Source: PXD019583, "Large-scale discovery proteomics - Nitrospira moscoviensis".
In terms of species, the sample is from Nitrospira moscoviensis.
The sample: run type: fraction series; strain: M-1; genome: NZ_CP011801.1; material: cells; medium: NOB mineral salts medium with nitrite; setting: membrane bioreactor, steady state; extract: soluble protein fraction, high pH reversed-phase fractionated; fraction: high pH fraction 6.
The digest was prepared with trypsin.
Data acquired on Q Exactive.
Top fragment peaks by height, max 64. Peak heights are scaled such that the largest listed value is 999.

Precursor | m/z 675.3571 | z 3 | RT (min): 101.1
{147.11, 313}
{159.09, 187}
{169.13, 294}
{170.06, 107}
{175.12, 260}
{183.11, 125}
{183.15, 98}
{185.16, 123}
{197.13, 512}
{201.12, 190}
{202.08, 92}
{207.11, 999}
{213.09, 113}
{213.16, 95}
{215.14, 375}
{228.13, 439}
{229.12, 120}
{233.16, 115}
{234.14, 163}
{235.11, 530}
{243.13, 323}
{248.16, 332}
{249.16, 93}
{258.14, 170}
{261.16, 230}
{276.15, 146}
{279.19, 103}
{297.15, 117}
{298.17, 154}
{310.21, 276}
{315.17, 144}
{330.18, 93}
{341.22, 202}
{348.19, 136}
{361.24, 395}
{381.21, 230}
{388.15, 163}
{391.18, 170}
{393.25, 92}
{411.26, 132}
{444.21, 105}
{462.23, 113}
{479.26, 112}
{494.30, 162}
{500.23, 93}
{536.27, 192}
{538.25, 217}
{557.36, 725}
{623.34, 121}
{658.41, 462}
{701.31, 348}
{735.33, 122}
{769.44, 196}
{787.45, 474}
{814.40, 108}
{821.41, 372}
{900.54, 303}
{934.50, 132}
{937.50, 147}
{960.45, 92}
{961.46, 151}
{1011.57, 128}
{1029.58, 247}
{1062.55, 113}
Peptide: SFLNSADFLEIETPVLTK
Confidence: 99%
Other candidates: n/a
Modifications: none
Formula: C93H146N20O30
Calculated monoisotopic mass: 2023.0514 Da
Precursor mass error: -0.9 ppm
Matched intensity: 47%
Organism: Nitrospira moscoviensis
Observed mass: 2023.049 Da
Ions assigned: 147.11 -> y1+ | 248.16 -> y2+ | 361.24 -> y3+ | 557.36 -> y5+ | 279.19 -> y5++ | 658.41 -> y6+ | 787.45 -> y7+ | 900.54 -> y8+ | 1029.58 -> y9+ | 235.11 -> b2+ | 348.19 -> b3+ | 462.23 -> b4+ | 735.33 -> b7+ | 769.44 -> y7-H2O+ | 1011.57 -> y9-H2O+ | 330.18 -> b3-H2O+ | 207.11 -> a2+ | 297.15 -> int(LNS-H2O) | 298.17 -> int(TPV) | 310.21 -> int(PVL) | 315.17 -> int(LNS) | 388.15 -> int(NSAD) | 411.26 -> int(TPVL)